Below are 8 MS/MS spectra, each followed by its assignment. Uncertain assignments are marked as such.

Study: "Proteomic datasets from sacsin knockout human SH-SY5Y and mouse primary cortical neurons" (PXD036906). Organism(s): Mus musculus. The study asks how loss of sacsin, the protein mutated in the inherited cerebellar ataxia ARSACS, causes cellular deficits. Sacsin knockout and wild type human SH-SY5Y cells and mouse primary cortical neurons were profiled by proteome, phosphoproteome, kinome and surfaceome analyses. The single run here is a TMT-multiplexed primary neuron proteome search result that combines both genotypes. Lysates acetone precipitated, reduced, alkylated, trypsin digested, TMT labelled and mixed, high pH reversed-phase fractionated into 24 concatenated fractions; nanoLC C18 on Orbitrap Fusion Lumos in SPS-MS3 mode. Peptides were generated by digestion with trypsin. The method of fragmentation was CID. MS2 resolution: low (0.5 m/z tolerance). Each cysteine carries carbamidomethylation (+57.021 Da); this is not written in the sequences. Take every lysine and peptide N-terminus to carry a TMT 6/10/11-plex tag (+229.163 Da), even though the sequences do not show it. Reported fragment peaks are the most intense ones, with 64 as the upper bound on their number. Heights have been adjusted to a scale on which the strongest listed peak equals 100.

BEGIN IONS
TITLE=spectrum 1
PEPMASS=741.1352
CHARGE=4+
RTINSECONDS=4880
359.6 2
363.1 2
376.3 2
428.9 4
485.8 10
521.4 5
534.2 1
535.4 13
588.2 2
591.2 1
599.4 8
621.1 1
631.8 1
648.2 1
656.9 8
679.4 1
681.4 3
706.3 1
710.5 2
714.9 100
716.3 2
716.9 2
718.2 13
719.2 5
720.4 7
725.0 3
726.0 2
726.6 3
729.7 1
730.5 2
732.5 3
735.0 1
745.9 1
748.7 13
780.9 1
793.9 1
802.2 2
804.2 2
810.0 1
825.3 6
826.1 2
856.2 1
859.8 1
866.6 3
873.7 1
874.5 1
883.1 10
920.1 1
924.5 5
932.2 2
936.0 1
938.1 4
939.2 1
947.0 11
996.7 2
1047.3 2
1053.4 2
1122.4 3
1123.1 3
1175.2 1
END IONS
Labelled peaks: y5 718.2 | y12++ 883.1 | y13++ 947.0 | b3 588.2 | b4++ 363.1 | b5++ 428.9 | b6++ 485.8 | b7++ 535.4 | b8++ 599.4 | b9++ 656.9 | b15++ 1122.4 | b15+++ 748.7 | y13-H2O++ 938.1 | y5 isotope 719.2
Candidate: LNMHMNVQN[Deamidated]GKWESDPSGTK [fairly confident, 95%]
Mods: deamidation on N9; Precursor mass error: +0.8 ppm; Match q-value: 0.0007; From protein: Amyloid-beta precursor protein (App, P12023); Position in protein: 41-60; Species: Mus musculus

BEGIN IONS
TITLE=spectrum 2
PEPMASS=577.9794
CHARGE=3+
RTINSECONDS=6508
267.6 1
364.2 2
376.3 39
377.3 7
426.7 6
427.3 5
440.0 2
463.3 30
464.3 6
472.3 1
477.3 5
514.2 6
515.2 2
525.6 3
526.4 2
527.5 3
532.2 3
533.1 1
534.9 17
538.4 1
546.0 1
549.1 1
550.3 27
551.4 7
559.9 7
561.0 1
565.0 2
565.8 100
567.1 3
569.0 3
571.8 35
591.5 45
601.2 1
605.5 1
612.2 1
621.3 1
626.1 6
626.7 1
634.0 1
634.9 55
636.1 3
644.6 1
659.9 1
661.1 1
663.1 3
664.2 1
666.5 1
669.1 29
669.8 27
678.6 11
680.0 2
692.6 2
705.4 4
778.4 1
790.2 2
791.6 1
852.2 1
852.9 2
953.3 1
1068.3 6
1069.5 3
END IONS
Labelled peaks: y1 376.3 | y2 463.3 | y3 550.3 | y5 778.4 | y7++ 514.2 | b4 705.4 | b5++ 426.7 | b6++ 477.3 | b7++ 534.9 | b8++ 591.5 | b9++ 634.9 | b10++ 678.6 | b10-H2O++ 669.1 | parent-H2O+++ 571.8 | y1 isotope 377.3 | y2 isotope 464.3 | y3 isotope 551.4
Candidate: MCALFTDLSSK picked at isotope +1 [confident, 99%]
Mods: only the fixed ones; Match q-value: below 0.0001; From protein: Dedicator of cytokinesis protein 3 (Dock3, Q8CIQ7); Position in protein: 271-281; Species: Mus musculus

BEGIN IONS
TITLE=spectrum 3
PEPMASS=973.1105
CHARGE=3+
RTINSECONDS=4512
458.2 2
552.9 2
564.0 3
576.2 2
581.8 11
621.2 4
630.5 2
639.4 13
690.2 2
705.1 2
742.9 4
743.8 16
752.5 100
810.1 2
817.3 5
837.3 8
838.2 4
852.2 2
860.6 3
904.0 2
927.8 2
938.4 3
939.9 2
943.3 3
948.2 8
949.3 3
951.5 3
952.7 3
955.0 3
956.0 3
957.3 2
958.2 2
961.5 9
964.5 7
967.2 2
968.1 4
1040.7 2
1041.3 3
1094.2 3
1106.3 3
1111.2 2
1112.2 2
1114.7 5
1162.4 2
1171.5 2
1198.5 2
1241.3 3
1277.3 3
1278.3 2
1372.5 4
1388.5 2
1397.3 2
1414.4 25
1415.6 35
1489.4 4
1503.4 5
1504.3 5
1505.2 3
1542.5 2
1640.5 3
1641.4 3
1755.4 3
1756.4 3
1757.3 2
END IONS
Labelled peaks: y4 576.2 | y6 837.3 | y7 968.1 | y9++ 581.8 | y10 1277.3 | y10++ 639.4 | y12 1503.4 | y12++ 752.5 | b2 458.2 | b3 621.2 | b5 817.3 | b6 948.2 | b8 1198.5 | b10 1414.4 | b12 1640.5 | b13 1755.4 | b16++ 1040.7 | b18++ 1171.5 | y12-NH3++ or y12-H2O++ 743.8 | y6 isotope 838.2 | b6 isotope 949.3 | y10 isotope 1278.3 | y12 isotope 1504.3 | b12 isotope 1641.4 | b13 isotope 1756.4
Candidate: VEYPVMYSTDPEN[Deamidated]GHMFNCIQR [confident, 98%]
Mods: deamidation on N13; Precursor mass error: +0.4 ppm; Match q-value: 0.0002; From protein: Glutathione S-transferase 3, mitochondrial (Mgst3, Q9CPU4); Position in protein: 38-59; Species: Mus musculus

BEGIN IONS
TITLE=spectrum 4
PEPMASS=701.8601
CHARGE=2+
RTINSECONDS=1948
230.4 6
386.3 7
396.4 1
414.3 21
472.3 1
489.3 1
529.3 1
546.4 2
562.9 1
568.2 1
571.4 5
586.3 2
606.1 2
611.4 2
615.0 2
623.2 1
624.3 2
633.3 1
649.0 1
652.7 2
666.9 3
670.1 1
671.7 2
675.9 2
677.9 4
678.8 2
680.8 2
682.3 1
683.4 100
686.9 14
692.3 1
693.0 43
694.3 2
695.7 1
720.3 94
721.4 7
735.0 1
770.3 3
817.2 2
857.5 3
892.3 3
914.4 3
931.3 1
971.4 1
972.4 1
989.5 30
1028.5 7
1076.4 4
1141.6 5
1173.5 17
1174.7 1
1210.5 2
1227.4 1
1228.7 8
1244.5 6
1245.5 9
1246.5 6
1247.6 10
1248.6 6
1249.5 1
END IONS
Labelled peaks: y4 489.3 | y5 546.4 | y7 720.3 | y9 892.3 | y10 989.5 | y11 1076.4 | b2 414.3 | b5 683.4 | b6 770.3 | b7 857.5 | b8 914.4 | b9 1028.5 | b10 1141.6 | b11 1228.7 | a2 386.3 | parent-H2O++ 693.0 | y7 isotope 721.4
Candidate: PSPGDSSGNLSR [confident, 99%]
Mods: only the fixed ones; Precursor mass error: +0.4 ppm; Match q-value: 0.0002; From protein: WD repeat-containing protein 47 (Wdr47, Q8CGF6); Position in protein: 574-585; Species: Mus musculus

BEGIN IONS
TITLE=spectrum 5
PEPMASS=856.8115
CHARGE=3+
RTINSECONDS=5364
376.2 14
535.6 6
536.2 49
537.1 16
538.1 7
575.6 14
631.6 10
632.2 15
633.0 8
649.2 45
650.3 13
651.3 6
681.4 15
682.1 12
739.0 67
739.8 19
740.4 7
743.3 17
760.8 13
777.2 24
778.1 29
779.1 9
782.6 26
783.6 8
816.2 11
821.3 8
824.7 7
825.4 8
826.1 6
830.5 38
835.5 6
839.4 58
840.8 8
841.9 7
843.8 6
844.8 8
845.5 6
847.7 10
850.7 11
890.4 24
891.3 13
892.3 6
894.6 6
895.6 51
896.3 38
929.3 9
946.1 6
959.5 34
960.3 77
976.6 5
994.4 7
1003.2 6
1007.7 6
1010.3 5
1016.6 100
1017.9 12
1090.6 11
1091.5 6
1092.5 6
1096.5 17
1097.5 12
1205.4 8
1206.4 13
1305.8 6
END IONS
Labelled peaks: y1 376.2 | y2 536.2 | y3 649.2 | y4 777.2 | y5 890.4 | y7 1090.6 | y8 1205.4 | y13++ 894.6 | b7++ 575.6 | b9++ 681.4 | b10++ 739.0 | b11++ 782.6 | b12++ 839.4 | b13++ 895.6 | b14++ 959.5 | b16++ 1096.5 | y3-NH3 or b8++ 632.2 | y2 isotope 537.1 | y3 isotope 650.3 | y5 isotope 891.3 | y7 isotope 1091.5
Candidate: RETYCPLIVDSLIQLCK picked at isotope +2 [confident, 98%]
Mods: only the fixed ones; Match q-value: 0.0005; From protein: Large ribosomal subunit protein mL37 (Mrpl37, Q921S7); Position in protein: 173-189; Species: Mus musculus

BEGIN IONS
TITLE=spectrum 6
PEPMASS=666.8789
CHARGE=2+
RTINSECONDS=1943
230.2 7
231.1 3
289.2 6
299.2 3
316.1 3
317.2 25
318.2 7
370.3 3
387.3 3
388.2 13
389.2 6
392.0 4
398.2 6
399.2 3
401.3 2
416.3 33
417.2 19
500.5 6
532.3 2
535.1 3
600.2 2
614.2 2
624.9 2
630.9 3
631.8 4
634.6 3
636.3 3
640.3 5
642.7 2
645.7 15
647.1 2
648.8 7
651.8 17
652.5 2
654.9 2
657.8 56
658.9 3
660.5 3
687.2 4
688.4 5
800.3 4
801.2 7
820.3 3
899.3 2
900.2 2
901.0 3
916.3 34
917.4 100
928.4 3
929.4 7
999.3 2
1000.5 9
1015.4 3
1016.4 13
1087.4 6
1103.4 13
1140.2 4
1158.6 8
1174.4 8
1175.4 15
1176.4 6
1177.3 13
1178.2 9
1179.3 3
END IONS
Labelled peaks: y5 532.3 | y9 916.3 | y10 1015.4 | b1 317.2 | b2 416.3 | b4 600.2 | b5 687.2 | b7 928.4 | y3-NH3 316.1 | b2-H2O 398.2 | a1 289.2 | a2 388.2 | parent-H2O++ 657.8
Candidate: SVPSSLQASAR picked at isotope +1 [fairly confident, 95%]
Mods: only the fixed ones; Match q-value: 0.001; From protein: U7 snRNA-associated Sm-like protein LSm11 (Lsm11, Q8BUV6); Position in protein: 281-291; Species: Mus musculus

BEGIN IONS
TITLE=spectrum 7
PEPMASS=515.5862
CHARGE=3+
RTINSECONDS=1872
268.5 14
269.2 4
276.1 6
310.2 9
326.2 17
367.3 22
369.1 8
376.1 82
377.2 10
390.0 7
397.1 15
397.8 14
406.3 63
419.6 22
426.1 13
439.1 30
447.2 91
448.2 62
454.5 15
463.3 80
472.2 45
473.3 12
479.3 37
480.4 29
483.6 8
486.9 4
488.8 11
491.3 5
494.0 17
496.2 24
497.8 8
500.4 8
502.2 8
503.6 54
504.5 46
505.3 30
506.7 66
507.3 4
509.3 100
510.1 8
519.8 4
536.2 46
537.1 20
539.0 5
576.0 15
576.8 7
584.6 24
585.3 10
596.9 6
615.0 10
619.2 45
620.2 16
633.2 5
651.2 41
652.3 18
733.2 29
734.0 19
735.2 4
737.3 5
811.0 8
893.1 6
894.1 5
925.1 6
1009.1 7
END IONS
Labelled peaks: y1 376.1 | y2 536.2 | y2++ 268.5 | y3 651.2 | y3++ 326.2 | y4++ 406.3 | y5 925.1 | y5++ 463.3 | b3 472.2 | b4 619.2 | b4++ 310.2 | b5 733.2 | b5++ 367.3 | b6++ 447.2 | b8++ 584.6 | y3-H2O 633.2 | y4-H2O++ 397.1 | parent-H2O+++ 509.3 | y1 isotope 377.2 | b3 isotope 473.3 | y2 isotope 537.1 | b4 isotope 620.2 | y3 isotope 652.3
Candidate: GNAFNCDCK picked at isotope +1 [confident, 99%]
Mods: only the fixed ones; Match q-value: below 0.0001; From protein: Leucine-rich glioma-inactivated protein 1 (Lgi1, Q9JIA1); Position in protein: 172-180; Species: Mus musculus

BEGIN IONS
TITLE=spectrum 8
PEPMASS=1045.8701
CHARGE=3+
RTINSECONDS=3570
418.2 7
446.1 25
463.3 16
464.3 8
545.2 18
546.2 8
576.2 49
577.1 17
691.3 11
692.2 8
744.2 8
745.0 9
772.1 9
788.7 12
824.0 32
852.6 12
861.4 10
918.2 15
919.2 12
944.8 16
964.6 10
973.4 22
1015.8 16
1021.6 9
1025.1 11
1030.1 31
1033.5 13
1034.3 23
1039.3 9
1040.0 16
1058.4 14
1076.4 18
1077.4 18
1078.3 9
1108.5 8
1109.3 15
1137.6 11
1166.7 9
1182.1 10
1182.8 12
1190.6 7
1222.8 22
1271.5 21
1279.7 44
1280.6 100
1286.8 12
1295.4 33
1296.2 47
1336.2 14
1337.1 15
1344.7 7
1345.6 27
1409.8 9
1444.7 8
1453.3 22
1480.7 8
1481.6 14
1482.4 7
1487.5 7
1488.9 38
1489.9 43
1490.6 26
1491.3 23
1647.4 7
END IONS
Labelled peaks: y2 463.3 | y3 576.2 | y4 691.3 | y7 918.2 | y9 1076.4 | y14 1487.5 | y14++ 744.2 | y21++ 1182.8 | y23++ 1295.4 | y24++ 1345.6 | y25++ 1409.8 | b2 446.1 | b3 545.2 | b12 1647.4 | b12++ 824.0 | b15++ 944.8 | b16++ 973.4 | b17++ 1030.1 | b19++ 1109.3 | b20++ 1137.6 | b22++ 1222.8 | b23++ 1279.7 | b16-H2O++ 964.6 | a2 418.2 | b11++ or y21+++ 788.7 | y16-H2O++ or b13++ 852.6 | y6 or y16++ 861.4 | b18++ or y9-H2O 1058.4 | y24-H2O++ or b24++ 1336.2 | b3 isotope 546.2 | y3 isotope 577.1
Candidate: SEVPERPN[Deamidated]NCYAGPSGLGTGGLDISK picked at isotope +1 [tentative, 40%]; or SEVPERPNN[Deamidated]CYAGPSGLGTGGLDISK picked at isotope +1 [tentative, 40%]; or SEVPERPNNCYAGPSGLGTGGLDISK picked at isotope +2 [doubtful, 10%]
From protein: Proline-rich transmembrane protein 3 (Prrt3, Q6PE13); Position in protein: 717-742; Species: Mus musculus